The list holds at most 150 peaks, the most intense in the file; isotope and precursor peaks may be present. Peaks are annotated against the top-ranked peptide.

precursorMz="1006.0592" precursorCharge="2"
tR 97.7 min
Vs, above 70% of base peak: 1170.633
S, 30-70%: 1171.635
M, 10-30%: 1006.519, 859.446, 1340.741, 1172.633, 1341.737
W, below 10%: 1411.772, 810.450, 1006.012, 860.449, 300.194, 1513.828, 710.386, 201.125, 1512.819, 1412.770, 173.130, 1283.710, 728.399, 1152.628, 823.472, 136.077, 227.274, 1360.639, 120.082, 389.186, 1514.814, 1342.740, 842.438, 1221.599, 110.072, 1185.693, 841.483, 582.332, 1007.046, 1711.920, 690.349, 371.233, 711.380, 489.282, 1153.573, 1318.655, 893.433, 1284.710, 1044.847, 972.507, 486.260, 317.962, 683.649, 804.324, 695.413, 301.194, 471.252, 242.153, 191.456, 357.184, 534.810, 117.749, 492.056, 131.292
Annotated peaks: 489.282 y5 | 859.446 y8 | 1170.633 y11 | 1283.710 y12 | 1340.741 y13 | 1411.772 y14 | 1512.819 y15 | 1711.920 y17 | 201.125 b2 | 300.194 b3 | 371.233 b4 | 728.399 b8 | 841.483 b9 | 1152.628 y11-H2O | 582.332 b6-H2O | 710.386 b8-H2O | 711.380 b8-NH3 | 823.472 b9-H2O | 173.130 a2 | 242.153 int(AGI) | 860.449 y8+i | 1171.635 y11+i | 1172.633 y11+2i | 1284.710 y12+i | 1341.737 y13+i | 1342.740 y13+2i | 1412.770 y14+i | 1513.828 y15+i
Peptide candidates:
1) SIVAQTAGIPTLPWSGSGLR (very strong)
Modified residues: none; Chemical formula: C90H147N25O27; Monoisotopic mass: 2010.0898 Da; Error: +7.0 ppm; Cleavages seen: 10 of 19; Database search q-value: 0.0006; From protein: Acetyl-CoA carboxylase 1 (ACACA, Q13085); Organism: Homo sapiens; Observed mass: 2010.104 Da; Order taken from the database: S1-I2, P10-L12, P13-S15, G16-R20

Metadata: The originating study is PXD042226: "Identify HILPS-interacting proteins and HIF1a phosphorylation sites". The sample material stems from Homo sapiens. Sample conditions: material: RNA pull-down eluate; treatment: bait: biotinylated antisense HILPS RNA (control). Proteolysis: trypsin. Recorded with HCD fragmentation (instrument: Q Exactive).